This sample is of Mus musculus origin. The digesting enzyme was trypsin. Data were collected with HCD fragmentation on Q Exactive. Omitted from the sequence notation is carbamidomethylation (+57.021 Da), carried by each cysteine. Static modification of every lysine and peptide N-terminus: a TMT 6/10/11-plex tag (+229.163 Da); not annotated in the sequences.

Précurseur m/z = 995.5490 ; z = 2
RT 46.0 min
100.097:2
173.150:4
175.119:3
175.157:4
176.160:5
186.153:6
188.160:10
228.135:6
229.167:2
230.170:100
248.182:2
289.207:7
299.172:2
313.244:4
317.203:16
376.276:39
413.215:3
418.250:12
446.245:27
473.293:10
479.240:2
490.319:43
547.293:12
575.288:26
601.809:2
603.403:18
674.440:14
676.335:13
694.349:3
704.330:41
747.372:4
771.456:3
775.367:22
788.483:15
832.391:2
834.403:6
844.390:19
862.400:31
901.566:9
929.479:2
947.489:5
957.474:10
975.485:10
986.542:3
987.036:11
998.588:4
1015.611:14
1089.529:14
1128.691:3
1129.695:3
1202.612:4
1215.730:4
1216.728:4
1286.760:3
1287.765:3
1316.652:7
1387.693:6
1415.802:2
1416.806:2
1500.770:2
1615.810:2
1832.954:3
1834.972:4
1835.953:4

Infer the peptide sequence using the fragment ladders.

The 2+ precursor ion, m/z 995.5490, has neutral mass 1989.083 Da.

y ladder from the C-terminus, baseline water + proton = 19.018:
y1 376.276: +357.258 = K(+229.16)
y2 490.319: +114.043 = N
y3 603.403: +113.084 = L/I
y4 674.440: +71.037 = A
y5 788.483: +114.043 = N
y6 901.566: +113.083 = L/I
y7 1015.611: +114.045 = N
y8 1128.691: +113.080 = L/I
y9 1215.730: +87.039 = S
y10 1286.760: +71.030 = A
y11 1415.802: +129.042 = E
The gap from the last y ion to the whole peptide (MH+) is 574.29, which corresponds to a gap, not read here

b fragments, read from the N-terminus, starting with one proton (1.007):
b1 317.203: +316.196 = S with the terminal +229.16
b2 446.245: +129.042 = E
b3 575.288: +129.043 = E
b4 704.330: +129.042 = E
b5 775.367: +71.037 = A
b6 862.400: +87.033 = S
b7 975.485: +113.085 = L/I
b8 1089.529: +114.044 = N
b9 1202.612: +113.083 = L/I
b10 1316.652: +114.040 = N
b11 1387.693: +71.041 = A
b12 1500.770: +113.077 = L/I
Step from the last b ion to MH+ less water: 471.31 = a gap that may be K(+229.16) + N (this step gives no order)

The peptide assignment is SEEEASINLNAINK, for which the calculated mass is 1989.078 Da. Note that the steps do not separate L from I.

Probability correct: 99%
Annotation: 230.170 is cleaved tag | 490.319 is y2 | 704.330 is b4 | 376.276 is y1 | 862.400 is b6 | 446.245 is b2 | 575.288 is b3 | 775.367 is b5 | 844.390 is b6-H2O | 603.403 is y3 | 317.203 is b1 | 788.483 is y5 | 1015.611 is y7 | 674.440 is y4 | 1089.529 is b8 | 676.335 is a4 | 418.250 is a2 | 547.293 is a3 | 987.036 is precursor-NH3++ | 957.474 is b7-H2O | 975.485 is b7 | 473.293 is y2-NH3 | 901.566 is y6 | 289.207 is a1 | 1316.652 is b10 | 834.403 is a6 | 228.135 is int IN | 1387.693 is b11 | 947.489 is a7 | 1202.612 is b9 | 747.372 is a5 | 1216.728 is y9 13C | 1215.730 is y9 | 998.588 is y7-NH3 | 986.542 is precursor-H2O++ | 1129.695 is y8 13C | 1287.765 is y10 13C | 413.215 is int NLNA | 1286.760 is y10 | 1128.691 is y8 | 771.456 is y5-NH3 | 1500.770 is b12 | 299.172 is int LNA | 1416.806 is y11 13C | 1415.802 is y11